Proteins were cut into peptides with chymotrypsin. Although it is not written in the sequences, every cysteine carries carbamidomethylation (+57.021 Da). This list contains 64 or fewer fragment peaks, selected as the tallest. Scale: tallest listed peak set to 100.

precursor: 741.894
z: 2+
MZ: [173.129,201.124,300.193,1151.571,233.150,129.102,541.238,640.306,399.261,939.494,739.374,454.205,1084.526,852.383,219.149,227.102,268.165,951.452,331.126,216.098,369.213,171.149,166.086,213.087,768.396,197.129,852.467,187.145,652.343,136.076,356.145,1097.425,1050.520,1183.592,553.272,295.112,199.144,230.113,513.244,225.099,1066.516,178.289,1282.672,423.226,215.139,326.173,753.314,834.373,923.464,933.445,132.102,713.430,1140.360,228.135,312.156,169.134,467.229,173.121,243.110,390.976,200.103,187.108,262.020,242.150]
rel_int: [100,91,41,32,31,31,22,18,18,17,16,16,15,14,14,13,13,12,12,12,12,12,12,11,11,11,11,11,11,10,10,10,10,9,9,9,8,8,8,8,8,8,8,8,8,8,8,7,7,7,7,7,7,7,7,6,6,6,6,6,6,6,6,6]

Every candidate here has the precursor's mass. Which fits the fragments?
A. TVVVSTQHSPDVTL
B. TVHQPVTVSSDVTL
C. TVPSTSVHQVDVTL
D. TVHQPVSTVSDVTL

The answer is A, TVVVSTQHSPDVTL. Matched ions (b and y): 12 for A, 5 for B, 5 for C and 5 for D.

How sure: 99%
Explained peaks: 132.102 (y1), 171.149 (int VV-CO), 173.129 (a2), 187.108 (int VS), 199.144 (int VV), 201.124 (b2), 213.087 (int PD), 215.139 (y2-H2O), 225.099 (int HS), 230.113 (int TQ), 233.150 (y2), 300.193 (b3), 312.156 (int PDV), 399.261 (b4), 454.205 (int STQH), 768.396 (y7), 852.467 (b8), 939.494 (b9), 1066.516 (y10-H2O), 1084.526 (y10), 1151.571 (b11), 1183.592 (y11), 1282.672 (y12)